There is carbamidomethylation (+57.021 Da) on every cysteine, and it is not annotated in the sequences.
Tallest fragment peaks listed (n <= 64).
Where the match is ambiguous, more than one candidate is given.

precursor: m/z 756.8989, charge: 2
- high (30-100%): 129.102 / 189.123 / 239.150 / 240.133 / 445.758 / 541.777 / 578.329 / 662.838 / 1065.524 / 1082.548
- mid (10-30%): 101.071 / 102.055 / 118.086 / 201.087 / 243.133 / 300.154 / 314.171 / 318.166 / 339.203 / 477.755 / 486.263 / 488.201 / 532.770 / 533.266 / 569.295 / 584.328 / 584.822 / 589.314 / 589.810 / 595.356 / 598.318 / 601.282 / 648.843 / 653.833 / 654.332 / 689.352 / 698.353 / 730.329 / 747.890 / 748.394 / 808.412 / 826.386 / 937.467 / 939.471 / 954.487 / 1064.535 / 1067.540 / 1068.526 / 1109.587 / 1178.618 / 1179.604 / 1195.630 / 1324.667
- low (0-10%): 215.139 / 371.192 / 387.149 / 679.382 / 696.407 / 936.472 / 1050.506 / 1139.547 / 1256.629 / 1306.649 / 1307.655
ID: QKPQITEEQLEAV (very high)
Modifications: none
Elemental formula: C65H109N17O24
Error: +0.1 ppm
Explained intensity: 72%
Backbone bonds with an ion: 8 of 12
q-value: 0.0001
Protein: Alpha-fetoprotein (AFP, P02771)
Order not fixed by the main ion series: Q1-K2, P3-I5
Fragment annotation: {"b(9)++": 541.777, "y(2)": 189.123, "b(2)-NH3": 240.133, "b(11)++": 662.838, "b(9)-NH3": 1065.524, "b(2)-H2O": 239.150, "b(9)": 1082.548, "b(5)-NH3": 578.329, "y(1)": 118.086, "b(10)++": 598.318, "int. LE": 243.133, "b(10)-NH3++": 589.810, "b(9)-NH3++": 533.266, "b(12)++": 698.353, "int. LEA": 314.171, "b(9)-H2O++": 532.770, "y(3)-H2O": 300.154, "b(10)": 1195.630, "b(11)-NH3++": 654.332, "b(11)-H2O++": 653.833, "b(8)-NH3": 937.467, "b(5)": 595.356, "b(8)": 954.487, "b(12)-H2O++": 689.352, "imm E": 102.055, "y(3)": 318.166, "b(10)-H2O++": 589.314, "precursor-H2O++ isotope": 748.394, "int. PQITE": 569.295, "b(11)": 1324.667, "b(7)-NH3": 808.412, "int. EA": 201.087, "a(1)": 101.071, "b(9)-H2O": 1064.535, "precursor-H2O++": 747.890, "int. PQI": 339.203, "int. TEEQ": 488.201, "y(11)": 1256.629, "b(11)-NH3": 1307.655, "int. IT": 215.139, "int. EQL": 371.192, "b(11)-H2O": 1306.649, "b(6)": 696.407, "b(8)-H2O": 936.472, "b(6)-NH3": 679.382, "int. EEQ": 387.149}

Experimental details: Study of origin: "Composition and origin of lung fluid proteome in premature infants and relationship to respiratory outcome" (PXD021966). Species of origin: Homo sapiens. Conditions of this sample: material: tracheal aspirate; clinical group: intubated premature infant with lung injury. Proteins were subjected to digestion with trypsin. The fragmentation method was HCD, and the measurements were made on Q Exactive.